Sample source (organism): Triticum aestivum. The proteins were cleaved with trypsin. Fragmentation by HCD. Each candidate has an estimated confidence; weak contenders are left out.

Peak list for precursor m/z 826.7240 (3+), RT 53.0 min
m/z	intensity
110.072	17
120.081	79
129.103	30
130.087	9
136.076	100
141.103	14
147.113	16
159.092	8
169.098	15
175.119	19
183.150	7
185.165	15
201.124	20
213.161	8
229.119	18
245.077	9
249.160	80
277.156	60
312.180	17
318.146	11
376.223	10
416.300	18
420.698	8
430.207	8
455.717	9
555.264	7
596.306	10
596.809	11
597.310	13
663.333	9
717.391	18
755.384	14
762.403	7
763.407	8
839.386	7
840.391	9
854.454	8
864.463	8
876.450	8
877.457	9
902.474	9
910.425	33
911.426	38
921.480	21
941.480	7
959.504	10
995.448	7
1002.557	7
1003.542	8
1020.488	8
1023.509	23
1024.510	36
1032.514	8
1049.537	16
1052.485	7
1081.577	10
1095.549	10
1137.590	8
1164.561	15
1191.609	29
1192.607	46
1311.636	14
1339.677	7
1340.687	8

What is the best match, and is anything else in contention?
YLVLDEADTM(+15.99)FDQGFGEDIRK - 0.99

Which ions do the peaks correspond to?
120.081 -> Imm-F, 129.103 -> y1-H2O+, 130.087 -> y1-NH3+, 136.076 -> Imm-Y, 147.113 -> y1+, 185.165 -> int LV-CO, 201.124 -> int LD-CO, 213.161 -> int LV, 229.119 -> int LD, 245.077 -> int DE, 249.160 -> a2+, 277.156 -> b2+, 376.223 -> b3+, 416.300 -> y3+, 717.391 -> y6+, 864.463 -> y7+, 921.480 -> y8+, 1020.488 -> b9+, 1032.514 -> y9-NH3+, 1049.537 -> y9+, 1164.561 -> y10+, 1311.636 -> y11+